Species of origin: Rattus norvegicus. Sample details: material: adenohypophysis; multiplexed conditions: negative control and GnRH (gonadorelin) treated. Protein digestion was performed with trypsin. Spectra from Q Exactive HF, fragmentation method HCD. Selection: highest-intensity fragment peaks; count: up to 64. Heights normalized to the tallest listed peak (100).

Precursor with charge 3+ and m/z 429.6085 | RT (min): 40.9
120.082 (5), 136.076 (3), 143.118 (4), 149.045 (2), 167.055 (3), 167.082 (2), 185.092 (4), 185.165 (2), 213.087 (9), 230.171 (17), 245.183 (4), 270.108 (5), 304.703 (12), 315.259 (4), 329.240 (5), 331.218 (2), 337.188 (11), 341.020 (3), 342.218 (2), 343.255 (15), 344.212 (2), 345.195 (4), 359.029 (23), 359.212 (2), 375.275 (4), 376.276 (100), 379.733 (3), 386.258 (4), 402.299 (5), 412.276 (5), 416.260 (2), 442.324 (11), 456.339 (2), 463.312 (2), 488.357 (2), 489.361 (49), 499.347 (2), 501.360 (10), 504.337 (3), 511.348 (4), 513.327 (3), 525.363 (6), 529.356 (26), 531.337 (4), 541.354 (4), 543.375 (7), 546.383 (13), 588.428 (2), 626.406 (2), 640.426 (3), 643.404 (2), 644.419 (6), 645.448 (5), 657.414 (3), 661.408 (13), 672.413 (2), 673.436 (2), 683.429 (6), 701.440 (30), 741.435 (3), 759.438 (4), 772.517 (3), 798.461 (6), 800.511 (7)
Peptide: [+229.1629]-LSVPDGLK[+229.1629] (high)
Mods: a TMT 6/10/11-plex tag on the N-terminus and a TMT 6/10/11-plex tag on K8
Monoisotopic mass: 1285.8011 Da
Explained intensity: 57%
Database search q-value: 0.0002
Residues whose order the peaks leave open: S2-V3
Fragment ions:
120.082 5 n/a
136.076 3 n/a
143.118 4 n/a
149.045 2 n/a
167.055 3 n/a
167.082 2 n/a
185.092 4 int. PD-CO
185.165 2 n/a
213.087 9 int. PD
230.171 17 intact tag
245.183 4 y2²⁺
270.108 5 int. PDG
304.703 12 n/a
315.259 4 a1
329.240 5 n/a
331.218 2 n/a
337.188 11 n/a
341.020 3 n/a
342.218 2 n/a
343.255 15 b1
344.212 2 n/a
345.195 4 n/a
359.029 23 n/a
359.212 2 n/a
375.275 4 n/a
376.276 100 y1
379.733 3 y5²⁺
386.258 4 n/a
402.299 5 n/a
412.276 5 b2-H2O
416.260 2 n/a
442.324 11 n/a
456.339 2 n/a
463.312 2 n/a
488.357 2 n/a
489.361 49 y2
499.347 2 n/a
501.360 10 a3
504.337 3 n/a
511.348 4 b3-H2O
513.327 3 n/a
525.363 6 n/a
529.356 26 b3
531.337 4 n/a
541.354 4 n/a
543.375 7 n/a
546.383 13 y3
588.428 2 n/a
626.406 2 b4
640.426 3 n/a
643.404 2 y4-H2O
644.419 6 n/a
645.448 5 n/a
657.414 3 n/a
661.408 13 y4
672.413 2 n/a
673.436 2 n/a
683.429 6 n/a
701.440 30 n/a
741.435 3 b5
759.438 4 n/a
772.517 3 n/a
798.461 6 b6
800.511 7 n/a